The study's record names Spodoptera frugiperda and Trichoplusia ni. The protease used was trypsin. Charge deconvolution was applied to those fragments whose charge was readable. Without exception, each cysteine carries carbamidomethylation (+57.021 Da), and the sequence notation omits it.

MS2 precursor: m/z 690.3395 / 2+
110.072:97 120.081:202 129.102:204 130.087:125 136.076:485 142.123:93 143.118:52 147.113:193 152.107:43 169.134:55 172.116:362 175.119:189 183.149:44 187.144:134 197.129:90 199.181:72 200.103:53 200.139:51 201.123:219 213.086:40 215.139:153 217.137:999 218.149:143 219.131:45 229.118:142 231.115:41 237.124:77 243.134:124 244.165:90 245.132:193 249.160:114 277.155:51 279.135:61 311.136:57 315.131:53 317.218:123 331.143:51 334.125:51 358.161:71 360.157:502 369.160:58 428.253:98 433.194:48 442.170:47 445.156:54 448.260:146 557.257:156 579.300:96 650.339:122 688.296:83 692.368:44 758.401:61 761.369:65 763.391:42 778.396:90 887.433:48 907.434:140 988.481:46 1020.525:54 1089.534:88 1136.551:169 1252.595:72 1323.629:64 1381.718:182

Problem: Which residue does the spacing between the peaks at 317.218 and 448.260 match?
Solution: The observed gap, 131.042, agrees with the residue mass of methionine (M), 131.040.

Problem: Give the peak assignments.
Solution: {"147.113": "y1 +K", "218.149": "y2 +A", "317.218": "y3 +V", "448.260": "y4 +M", "579.300": "y5 +M", "650.339": "y6 +A", "778.396": "y7 +Q", "907.434": "y8 +E", "1020.525": "y9 +L", "245.132": "b2 +ML", "360.157": "b3 +D", "129.102": "y1-H2O", "130.087": "y1-NH3", "200.139": "y2-H2O", "201.123": "y2-NH3", "761.369": "y7-NH3", "217.137": "a2", "200.103": "internal-QA", "215.139": "internal-LE-CO", "229.118": "internal-LD", "231.115": "internal-MV", "243.134": "internal-LE", "331.143": "internal-QAM", "334.125": "internal-AMM", "358.161": "internal-DLE", "433.194": "internal-AMMV"}

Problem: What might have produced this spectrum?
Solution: MLDLEQAMMVAK
Confidence: 99%

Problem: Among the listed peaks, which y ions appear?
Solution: y1, y2, y3, y4, y5, y6, y7, y8 and y9.

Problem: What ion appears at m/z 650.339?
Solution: Assignment for m/z 650.339: y6, i.e. the last 6 residues (AMMVAK), charge 1+.